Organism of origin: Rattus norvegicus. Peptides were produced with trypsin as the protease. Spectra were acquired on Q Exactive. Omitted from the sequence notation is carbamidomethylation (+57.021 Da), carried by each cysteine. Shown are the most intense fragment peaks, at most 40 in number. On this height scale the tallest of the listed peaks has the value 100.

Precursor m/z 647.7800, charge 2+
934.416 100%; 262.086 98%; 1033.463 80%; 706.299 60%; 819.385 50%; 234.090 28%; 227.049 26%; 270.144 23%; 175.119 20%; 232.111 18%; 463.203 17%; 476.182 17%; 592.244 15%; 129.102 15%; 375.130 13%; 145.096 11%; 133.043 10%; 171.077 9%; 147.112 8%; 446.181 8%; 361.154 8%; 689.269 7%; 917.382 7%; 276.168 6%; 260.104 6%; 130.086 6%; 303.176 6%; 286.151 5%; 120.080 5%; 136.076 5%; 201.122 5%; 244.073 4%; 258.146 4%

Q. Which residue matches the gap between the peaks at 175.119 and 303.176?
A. With a residue mass of 128.059, glutamine (Q) matches the gap of 128.057.

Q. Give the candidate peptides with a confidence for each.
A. TCVDINECQR (99%)

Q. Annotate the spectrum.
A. {"y7": 934.416, "b2": 262.086, "y8": 1033.463, "y5": 706.299, "y6": 819.385, "a2": 234.090, "y1": 175.119, "internal CV-CO": 232.111, "y3": 463.203, "b4": 476.182, "y4": 592.244, "internal CVD": 375.130, "Imm-C(cam)": 133.043, "y3-NH3": 446.181, "b3": 361.154, "y5-NH3": 689.269, "y7-NH3": 917.382, "internal CV": 260.104, "y2": 303.176, "y2-NH3": 286.151, "b2-H2O": 244.073}

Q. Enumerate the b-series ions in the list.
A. b2, b3 and b4.

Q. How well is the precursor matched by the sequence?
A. The deviation from the calculated m/z of 647.7794 is +1.0 ppm.

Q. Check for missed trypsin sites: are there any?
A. None present.